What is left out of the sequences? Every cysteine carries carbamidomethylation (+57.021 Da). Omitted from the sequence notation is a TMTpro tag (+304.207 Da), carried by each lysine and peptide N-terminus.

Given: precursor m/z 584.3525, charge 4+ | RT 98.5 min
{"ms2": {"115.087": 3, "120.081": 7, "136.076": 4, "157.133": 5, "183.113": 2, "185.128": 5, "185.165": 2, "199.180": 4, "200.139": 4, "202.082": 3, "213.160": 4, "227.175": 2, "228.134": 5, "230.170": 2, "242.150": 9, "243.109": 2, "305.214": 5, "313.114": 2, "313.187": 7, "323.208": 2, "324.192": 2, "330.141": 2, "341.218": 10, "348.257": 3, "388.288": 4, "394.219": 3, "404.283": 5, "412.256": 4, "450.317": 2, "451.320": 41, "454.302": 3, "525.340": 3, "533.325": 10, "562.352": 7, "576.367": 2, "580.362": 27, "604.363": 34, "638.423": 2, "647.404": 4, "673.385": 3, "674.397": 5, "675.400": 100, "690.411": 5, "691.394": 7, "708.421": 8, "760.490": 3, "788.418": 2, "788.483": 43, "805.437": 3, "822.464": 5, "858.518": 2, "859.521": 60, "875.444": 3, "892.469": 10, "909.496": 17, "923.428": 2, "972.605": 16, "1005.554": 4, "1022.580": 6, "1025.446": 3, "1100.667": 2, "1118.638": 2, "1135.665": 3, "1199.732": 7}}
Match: VEAAIALQVLISNQEK, firm
Elemental formula: C92[13C]14H182N22[15N]4O31 | Theoretical neutral mass: 2333.3815 Da | Error: -0.3 ppm | Explained intensity: 90% | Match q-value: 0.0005 | Precursor neutral mass: 2333.381 Da
Peak assignments: internal-AI-CO = 157.133 | internal-AI = 185.128 | internal-VL-CO = 185.165 | internal-LI-CO = 199.180 | internal-QV-CO = 200.139 | internal-SN = 202.082 | internal-VL = 213.160 | internal-LI = 227.175 | internal-QV = 228.134 | internal-LQ = 242.150 | internal-NQ = 243.109 | intact tag = 305.214 | internal-ALQ = 313.187 | internal-SNQ = 330.141 | internal-LQV = 341.218 | b1+ = 404.283 | internal-ALQV = 412.256 | y1+ = 451.320 | internal-LQVL = 454.302 | b2+ = 533.325 | y2-H2O+ = 562.352 | a3+ = 576.367 | y2+ = 580.362 | b3+ = 604.363 | a4+ = 647.404 | y9-NH3++ = 673.385 | b4+ = 675.400 | y3-H2O+ = 690.411 | y3-NH3+ = 691.394 | y3+ = 708.421 | a5+ = 760.490 | b5+ = 788.483 | y4-NH3+ = 805.437 | y4+ = 822.464 | b6+ = 859.521 | y5-NH3+ = 892.469 | y5+ = 909.496 | b7+ = 972.605 | y6-NH3+ = 1005.554 | y6+ = 1022.580 | b8+ = 1100.667 | y7-NH3+ = 1118.638 | y7+ = 1135.665 | b9+ = 1199.732

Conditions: Biological source: Rattus norvegicus. The sample: material: hippocampus; time: aged (70 weeks old at start); tmt mix: ethanol gavage and water gavage rats; fraction: 5. Proteins were proteolysed with trypsin. Data acquired on Q Exactive HF.